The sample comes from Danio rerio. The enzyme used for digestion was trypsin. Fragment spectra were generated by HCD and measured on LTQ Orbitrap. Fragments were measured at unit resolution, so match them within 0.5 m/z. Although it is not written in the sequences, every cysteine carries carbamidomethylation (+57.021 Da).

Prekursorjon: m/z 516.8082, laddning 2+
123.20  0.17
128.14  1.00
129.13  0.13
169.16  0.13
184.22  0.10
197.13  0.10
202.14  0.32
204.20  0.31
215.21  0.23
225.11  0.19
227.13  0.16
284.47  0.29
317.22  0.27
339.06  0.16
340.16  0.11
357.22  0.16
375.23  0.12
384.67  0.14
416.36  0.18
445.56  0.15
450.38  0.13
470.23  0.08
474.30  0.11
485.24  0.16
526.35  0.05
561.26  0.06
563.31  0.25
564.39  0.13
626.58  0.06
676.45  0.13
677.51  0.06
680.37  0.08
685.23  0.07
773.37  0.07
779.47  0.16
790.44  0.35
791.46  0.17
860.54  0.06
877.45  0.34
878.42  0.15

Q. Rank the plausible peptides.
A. IENIFVAVK (very strong)

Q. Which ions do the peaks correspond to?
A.
* 790.44 = y7
* 317.22 = y3
* 563.31 = y5
* 215.21 = a2
* 225.11 = b2-H2O
* 416.36 = y4
* 791.46 = y7 isotope
* 339.06 = y6++ or b3-H2O
* 357.22 = b3
* 676.45 = y6
* 470.23 = b4
* 773.37 = y7-NH3
* 677.51 = y6 isotope

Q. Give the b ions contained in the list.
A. b3 and b4.

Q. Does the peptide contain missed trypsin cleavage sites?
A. None were missed.

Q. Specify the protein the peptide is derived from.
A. Beta-3-glucosyltransferase a (b3glcta, A0A068F9P7), residues 267 to 275.

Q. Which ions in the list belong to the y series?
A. y3, y4, y5, y6 and y7.